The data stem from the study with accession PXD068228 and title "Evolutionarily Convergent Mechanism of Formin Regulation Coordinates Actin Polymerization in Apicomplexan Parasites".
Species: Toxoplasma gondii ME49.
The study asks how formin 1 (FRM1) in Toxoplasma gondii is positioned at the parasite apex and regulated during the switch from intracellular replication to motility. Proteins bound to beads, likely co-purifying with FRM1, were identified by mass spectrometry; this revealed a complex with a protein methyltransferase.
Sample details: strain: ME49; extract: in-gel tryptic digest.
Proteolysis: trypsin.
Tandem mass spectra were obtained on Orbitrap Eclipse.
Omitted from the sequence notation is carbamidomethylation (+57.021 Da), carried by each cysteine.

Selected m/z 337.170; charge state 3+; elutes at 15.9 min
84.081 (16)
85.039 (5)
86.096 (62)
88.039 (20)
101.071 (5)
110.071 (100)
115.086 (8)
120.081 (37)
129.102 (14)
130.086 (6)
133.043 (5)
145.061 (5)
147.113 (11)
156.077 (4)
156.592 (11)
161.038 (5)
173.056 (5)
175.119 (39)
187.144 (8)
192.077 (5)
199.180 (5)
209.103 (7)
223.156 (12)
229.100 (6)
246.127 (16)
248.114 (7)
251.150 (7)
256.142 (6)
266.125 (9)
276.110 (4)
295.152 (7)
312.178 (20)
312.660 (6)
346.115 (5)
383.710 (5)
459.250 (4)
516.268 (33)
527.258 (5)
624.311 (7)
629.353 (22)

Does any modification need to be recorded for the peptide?
The answer is no.

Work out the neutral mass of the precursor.
It comes to 1008.488 Da, via (m/z − 1.00728) × 3.

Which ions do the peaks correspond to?
175.12 y1 +R
312.18 y2 +H
156.59 y2++
459.25 y3 +F
516.27 y4 +G
629.35 y5 +L
383.71 y6++ +H
256.14 y6+++
173.06 b2 +DG
295.15 y2-NH3
88.04 a1
145.06 a2
209.10 AH internal
223.16 HL-CO internal
251.15 HL internal
266.13 GAH internal
86.10 L/I immonium
110.07 H immonium
120.08 F immonium

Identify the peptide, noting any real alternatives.
1. DGAHLGFHR - 0.99